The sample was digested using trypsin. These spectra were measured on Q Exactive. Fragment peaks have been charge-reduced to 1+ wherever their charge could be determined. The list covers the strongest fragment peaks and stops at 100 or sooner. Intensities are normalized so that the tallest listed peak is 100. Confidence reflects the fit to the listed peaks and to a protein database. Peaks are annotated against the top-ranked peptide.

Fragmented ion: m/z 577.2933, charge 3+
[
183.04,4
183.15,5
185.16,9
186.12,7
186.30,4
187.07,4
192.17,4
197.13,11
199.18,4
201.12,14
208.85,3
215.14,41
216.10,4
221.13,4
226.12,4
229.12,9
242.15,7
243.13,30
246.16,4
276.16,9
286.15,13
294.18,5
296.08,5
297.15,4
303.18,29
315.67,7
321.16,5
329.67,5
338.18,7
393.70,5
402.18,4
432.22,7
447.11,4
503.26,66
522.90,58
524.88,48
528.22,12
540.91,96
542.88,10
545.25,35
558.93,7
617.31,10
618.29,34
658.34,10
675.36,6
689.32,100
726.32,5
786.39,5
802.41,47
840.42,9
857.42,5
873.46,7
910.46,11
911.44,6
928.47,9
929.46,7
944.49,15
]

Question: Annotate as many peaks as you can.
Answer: 303.18 (y2), 432.22 (y3), 503.26 (y4), 618.29 (y5), 689.32 (y6), 802.41 (y7), 873.46 (y8), 944.49 (y9), 545.25 (b5), 658.34 (b6), 329.67 (b6++), 786.39 (b7), 393.70 (b7++), 857.42 (b8), 928.47 (b9), 286.15 (y2-NH3), 528.22 (b5-NH3), 321.16 (b6-NH3++), 840.42 (b8-NH3), 910.46 (b9-H2O), 911.44 (b9-NH3), 187.07 (AD internal), 242.15 (LQ internal), 402.18 (CANL internal)

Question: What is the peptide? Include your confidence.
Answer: KQCANLQAAIADAEQR (confidence 0.99)